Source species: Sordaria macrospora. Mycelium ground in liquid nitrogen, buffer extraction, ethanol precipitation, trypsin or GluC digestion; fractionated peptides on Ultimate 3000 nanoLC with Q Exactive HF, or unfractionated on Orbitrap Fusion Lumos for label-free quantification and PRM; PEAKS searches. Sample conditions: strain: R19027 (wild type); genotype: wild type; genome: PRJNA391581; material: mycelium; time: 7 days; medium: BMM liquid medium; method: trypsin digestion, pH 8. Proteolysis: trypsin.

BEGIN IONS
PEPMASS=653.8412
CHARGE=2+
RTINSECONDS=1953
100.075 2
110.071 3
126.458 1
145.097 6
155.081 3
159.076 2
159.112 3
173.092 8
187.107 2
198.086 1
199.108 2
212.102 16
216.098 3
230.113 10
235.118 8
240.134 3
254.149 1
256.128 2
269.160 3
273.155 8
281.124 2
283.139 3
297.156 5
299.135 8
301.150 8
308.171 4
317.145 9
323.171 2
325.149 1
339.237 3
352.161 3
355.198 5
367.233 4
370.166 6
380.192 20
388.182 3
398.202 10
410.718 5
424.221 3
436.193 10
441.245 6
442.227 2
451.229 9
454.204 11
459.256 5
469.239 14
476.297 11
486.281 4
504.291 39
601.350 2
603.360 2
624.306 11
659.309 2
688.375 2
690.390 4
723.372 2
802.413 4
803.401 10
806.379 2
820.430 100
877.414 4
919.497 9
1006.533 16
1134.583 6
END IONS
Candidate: ATGASVPVGIHPSN - high, 99%
Modifications: none
Chemical formula: C56H91N17O19
Theoretical neutral mass: 1305.6677 Da
Protein match: KOW domain-containing protein (SMACR_07803, A0A8S8ZH19)
Position in protein: 186-199
Measured neutral mass: 1305.668 Da
Order not fixed by the main ion series: A1-T2, G9-I10, P12-N14
Assignments:
y3+ +PSN: 317.145
y4+ +H: 454.204
y6+ +GI: 624.306
y7+ +V: 723.372
y8+ +P: 820.430
y8++: 410.718
y9+ +V: 919.497
y10+ +S: 1006.533
y12+ +GA: 1134.583
b2+ +AT: 173.092
b3+ +G: 230.113
b4+ +A: 301.150
b5+ +S: 388.182
y3-H2O+: 299.135
y4-H2O+: 436.193
y8-H2O+: 802.413
y8-NH3+: 803.401
b2-H2O+: 155.081
b3-H2O+: 212.102
b4-H2O+: 283.139
b6-H2O+: 469.239
a2+: 145.097
a4+: 273.155
int. TG: 159.076
int. SV-CO: 159.112
int. SV: 187.107
int. GAS-H2O: 198.086
int. GAS: 216.098
int. HP: 235.118
int. PVG: 254.149
int. GIH: 308.171
int. ASVP: 355.198
int. PVGI: 367.233
int. PVGIH: 504.291
immonium H: 110.071